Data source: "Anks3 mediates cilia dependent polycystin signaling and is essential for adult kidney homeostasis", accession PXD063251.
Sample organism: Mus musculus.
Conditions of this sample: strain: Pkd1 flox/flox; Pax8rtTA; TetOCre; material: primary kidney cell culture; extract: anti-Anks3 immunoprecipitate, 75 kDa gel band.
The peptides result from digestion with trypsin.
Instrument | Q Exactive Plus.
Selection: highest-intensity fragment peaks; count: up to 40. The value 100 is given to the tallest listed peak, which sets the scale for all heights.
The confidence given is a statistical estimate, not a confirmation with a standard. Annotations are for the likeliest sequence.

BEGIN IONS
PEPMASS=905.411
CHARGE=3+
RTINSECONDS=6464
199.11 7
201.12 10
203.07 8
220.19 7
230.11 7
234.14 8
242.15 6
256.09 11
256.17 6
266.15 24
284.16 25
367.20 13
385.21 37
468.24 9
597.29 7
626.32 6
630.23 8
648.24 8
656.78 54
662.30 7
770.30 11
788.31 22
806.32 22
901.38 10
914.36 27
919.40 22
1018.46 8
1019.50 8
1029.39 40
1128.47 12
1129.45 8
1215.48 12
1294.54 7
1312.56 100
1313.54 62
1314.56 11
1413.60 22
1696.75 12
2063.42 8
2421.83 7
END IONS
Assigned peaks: internal TP 199.11, internal VT 201.12, b2 203.07, internal ASA 230.11, y2 234.14, b3-H2O 256.09, internal VPS-H2O 266.15, internal VPS 284.16, internal PSVT 385.21, y4 468.24, y5 597.29, b7-H2O 630.23, b7 648.24, y12 2+ 656.78, b9-H2O 788.31, b9 806.32, b10-H2O 901.38, y8 914.36, b10 919.40, b11 1018.46, y9 1029.39, y10 1128.47, y11 1215.48, y12-H2O 1294.54, y12 1312.56, y13 1413.60, y16 1696.75
Hits:
1. DSASDTASAIVPSVTPSVDSDDESFSK (confidence 0.99)
Elemental formula: C112H176N28O50
Calculated mass: 2713.2090 Da
Matched intensity: 77%
Cleavages seen: 14 of 26
Measured neutral mass: 2713.211 Da
Stretches of unproven order: D1-S2, A3-A7, S8-A9, P12-V14, S20-D22, S24-F25, S26-K27